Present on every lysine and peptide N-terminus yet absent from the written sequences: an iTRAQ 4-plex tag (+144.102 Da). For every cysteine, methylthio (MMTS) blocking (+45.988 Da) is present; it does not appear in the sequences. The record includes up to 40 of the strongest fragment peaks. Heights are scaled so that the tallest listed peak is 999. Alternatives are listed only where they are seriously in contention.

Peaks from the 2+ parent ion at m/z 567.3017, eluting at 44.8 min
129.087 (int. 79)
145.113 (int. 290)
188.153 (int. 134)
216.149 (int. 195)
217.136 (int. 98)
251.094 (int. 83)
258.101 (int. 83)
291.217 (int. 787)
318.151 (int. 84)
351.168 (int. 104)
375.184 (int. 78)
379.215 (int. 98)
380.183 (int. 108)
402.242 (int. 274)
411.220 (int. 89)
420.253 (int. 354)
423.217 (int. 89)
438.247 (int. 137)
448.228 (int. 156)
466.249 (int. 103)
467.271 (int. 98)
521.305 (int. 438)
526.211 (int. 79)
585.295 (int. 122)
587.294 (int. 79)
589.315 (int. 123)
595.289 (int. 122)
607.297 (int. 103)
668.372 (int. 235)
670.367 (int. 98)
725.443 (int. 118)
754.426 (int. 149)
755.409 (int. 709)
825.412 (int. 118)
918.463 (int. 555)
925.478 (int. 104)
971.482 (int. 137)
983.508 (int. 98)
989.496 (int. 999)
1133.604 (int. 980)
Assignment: AYSFTEK (high)
Elemental formula: C47[13C]6H80N10[15N]2O15; Calculated monoisotopic mass: 1132.6008 Da; Cleavages seen: 6 of 6; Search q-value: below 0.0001; Protein match: DNA-directed RNA polymerase subunit beta (rpoB, B5ELX2); Location: 2-8; Species: Acidithiobacillus ferrooxidans; Order not fixed by the main ion series: none
Peak annotations:
129.087 (int. 79) ?
145.113 (int. 290) ?
188.153 (int. 134) a1
216.149 (int. 195) b1
217.136 (int. 98) ?
251.094 (int. 83) ?
258.101 (int. 83) ?
291.217 (int. 787) y1
318.151 (int. 84) ?
351.168 (int. 104) ?
375.184 (int. 78) ?
379.215 (int. 98) b2
380.183 (int. 108) ?
402.242 (int. 274) y2-H2O
411.220 (int. 89) ?
420.253 (int. 354) y2
423.217 (int. 89) ?
438.247 (int. 137) a3
448.228 (int. 156) b3-H2O
466.249 (int. 103) b3
467.271 (int. 98) ?
521.305 (int. 438) y3
526.211 (int. 79) ?
585.295 (int. 122) ?
587.294 (int. 79) ?
589.315 (int. 123) ?
595.289 (int. 122) b4-H2O
607.297 (int. 103) ?
668.372 (int. 235) y4
670.367 (int. 98) ?
725.443 (int. 118) ?
754.426 (int. 149) ?
755.409 (int. 709) y5
825.412 (int. 118) ?
918.463 (int. 555) y6
925.478 (int. 104) ?
971.482 (int. 137) ?
983.508 (int. 98) ?
989.496 (int. 999) ?
1133.604 (int. 980) ?

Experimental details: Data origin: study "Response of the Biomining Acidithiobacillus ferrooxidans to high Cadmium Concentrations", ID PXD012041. The sample material stems from Acidithiobacillus ferrooxidans ATCC 53993. The sample: strain: ATCC 53993; material: cells; itraq mix: control (114), adapted to 100 mM CdSO4 (115), 60 min shock in 75 mM CdSO4 (116). Protease for the digest: trypsin. Data acquired on TripleTOF 5600.